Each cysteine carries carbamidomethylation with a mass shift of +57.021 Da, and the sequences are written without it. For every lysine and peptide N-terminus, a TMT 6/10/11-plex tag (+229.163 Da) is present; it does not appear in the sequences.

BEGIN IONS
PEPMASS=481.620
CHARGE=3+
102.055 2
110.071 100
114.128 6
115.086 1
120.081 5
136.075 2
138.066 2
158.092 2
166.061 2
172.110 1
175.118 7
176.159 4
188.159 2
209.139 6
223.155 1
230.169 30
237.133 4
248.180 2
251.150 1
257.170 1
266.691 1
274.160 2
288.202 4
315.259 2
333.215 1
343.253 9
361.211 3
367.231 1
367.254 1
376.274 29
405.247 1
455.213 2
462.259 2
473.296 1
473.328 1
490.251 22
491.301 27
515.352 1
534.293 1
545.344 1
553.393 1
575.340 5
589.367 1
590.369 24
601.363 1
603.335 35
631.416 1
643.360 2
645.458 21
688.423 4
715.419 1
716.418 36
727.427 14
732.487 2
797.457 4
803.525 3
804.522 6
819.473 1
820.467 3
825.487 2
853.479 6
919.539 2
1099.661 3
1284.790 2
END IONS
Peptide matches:
  MELLHVDK (99%)
Mods: only the fixed ones | Theoretical neutral mass: 1441.8369 Da | Share of listed intensity explained: 75% | From protein: U3 small nucleolar RNA-associated protein 6 homolog (NEMVEDRAFT_v1g245237, A7SH38) | Location: 184-191 | Taxon: Nematostella vectensis | Neutral mass: 1441.838 Da | Order taken from the database: none
Fragment annotation:
m/z 110.071: Imm-H
m/z 716.418: b4
m/z 603.335: b3
m/z 230.169: cleaved tag
m/z 376.274: y1
m/z 491.301: y2
m/z 590.369: y3
m/z 490.251: b2
m/z 727.427: y4
m/z 209.139: internal HV-CO
m/z 853.479: b5
m/z 575.340: a3
m/z 688.423: a4
m/z 237.133: internal HV
m/z 361.211: b1
m/z 825.487: a5
m/z 102.055: Imm-E
m/z 462.259: a2
m/z 333.215: a1
m/z 251.150: internal LH
m/z 534.293: b7 2+
m/z 223.155: internal LH-CO

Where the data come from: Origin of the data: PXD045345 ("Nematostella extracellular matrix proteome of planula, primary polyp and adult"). Sample origin: Nematostella vectensis. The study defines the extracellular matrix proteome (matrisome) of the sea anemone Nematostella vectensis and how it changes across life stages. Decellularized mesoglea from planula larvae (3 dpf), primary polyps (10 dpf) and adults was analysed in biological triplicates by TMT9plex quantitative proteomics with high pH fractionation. Conditions of this sample: material: decellularized mesoglea (extracellular matrix). Protein digestion was performed with trypsin. The instrument in this experiment was Q Exactive.